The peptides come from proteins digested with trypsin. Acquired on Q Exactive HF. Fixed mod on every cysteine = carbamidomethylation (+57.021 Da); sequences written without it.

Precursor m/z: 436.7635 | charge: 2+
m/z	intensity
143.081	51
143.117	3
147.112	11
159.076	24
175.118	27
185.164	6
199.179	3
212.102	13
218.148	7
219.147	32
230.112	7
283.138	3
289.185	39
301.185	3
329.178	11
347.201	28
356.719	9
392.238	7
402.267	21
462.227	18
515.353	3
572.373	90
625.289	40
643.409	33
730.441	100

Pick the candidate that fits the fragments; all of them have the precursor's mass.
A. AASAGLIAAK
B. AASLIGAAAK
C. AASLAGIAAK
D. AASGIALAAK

Choose A, AASAGLIAAK.

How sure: 0.99
Matched peaks:
- b(2), 143.08
- y(1), 147.11
- int. AS, 159.08
- b(3)-H2O, 212.10
- y(2), 218.15
- b(3), 230.11
- b(4)-H2O, 283.14
- y(3), 289.19
- int. SAGL, 329.18
- y(8)-H2O 2+, 356.72
- y(9)-H2O 2+, 392.24
- y(4), 402.27
- y(5), 515.35
- y(6), 572.37
- y(7), 643.41
- y(8), 730.44